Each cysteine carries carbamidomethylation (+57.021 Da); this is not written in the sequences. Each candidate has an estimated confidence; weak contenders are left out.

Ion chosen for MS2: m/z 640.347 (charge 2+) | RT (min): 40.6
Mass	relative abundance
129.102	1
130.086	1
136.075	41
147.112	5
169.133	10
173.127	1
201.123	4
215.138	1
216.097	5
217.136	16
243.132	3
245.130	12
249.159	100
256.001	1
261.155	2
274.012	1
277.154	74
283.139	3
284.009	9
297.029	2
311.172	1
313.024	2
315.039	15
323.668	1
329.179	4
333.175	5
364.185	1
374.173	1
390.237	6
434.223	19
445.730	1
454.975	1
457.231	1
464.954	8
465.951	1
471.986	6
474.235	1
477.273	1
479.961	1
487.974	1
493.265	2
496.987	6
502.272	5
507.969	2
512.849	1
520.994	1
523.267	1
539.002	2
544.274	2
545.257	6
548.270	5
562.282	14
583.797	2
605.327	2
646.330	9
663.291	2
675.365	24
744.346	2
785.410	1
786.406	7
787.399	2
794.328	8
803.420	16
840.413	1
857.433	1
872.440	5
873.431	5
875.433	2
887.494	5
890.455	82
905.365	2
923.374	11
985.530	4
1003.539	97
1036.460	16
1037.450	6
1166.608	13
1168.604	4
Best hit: IYLSQLQTGEK, probability 0.99
Mods: none
Monoisotopic mass: 1278.6820 Da
Explained intensity: 74%
Protein match: Zinc finger protein 546 (ZNF546, Q86UE3)
Location: 151-161
Taxon: Homo sapiens
Measured neutral mass: 1278.679 Da
Marked peaks:
* 129.102 = y(1)-H2O
* 130.086 = y(1)-NH3
* 136.075 = immonium Y
* 147.112 = y(1)
* 173.127 = internal LS-CO
* 201.123 = internal LS
* 216.097 = internal SQ
* 249.159 = a(2)
* 277.154 = b(2)
* 329.179 = y(6)-H2O²⁺
* 333.175 = y(3)
* 364.185 = internal YLS
* 390.237 = b(3)
* 434.223 = y(4)
* 445.730 = y(8)²⁺
* 477.273 = b(4)
* 493.265 = y(9)-H2O²⁺
* 502.272 = y(9)²⁺
* 544.274 = y(5)-H2O
* 545.257 = y(5)-NH3
* 562.282 = y(5)
* 605.327 = b(5)
* 675.365 = y(6)
* 785.410 = y(7)-H2O
* 803.420 = y(7)
* 872.440 = y(8)-H2O
* 873.431 = y(8)-NH3
* 890.455 = y(8)
* 985.530 = y(9)-H2O
* 1003.539 = y(9)
* 1166.608 = y(10)

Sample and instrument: The sample was obtained from Homo sapiens. The sample was digested using trypsin. Which fragmentation method? HCD.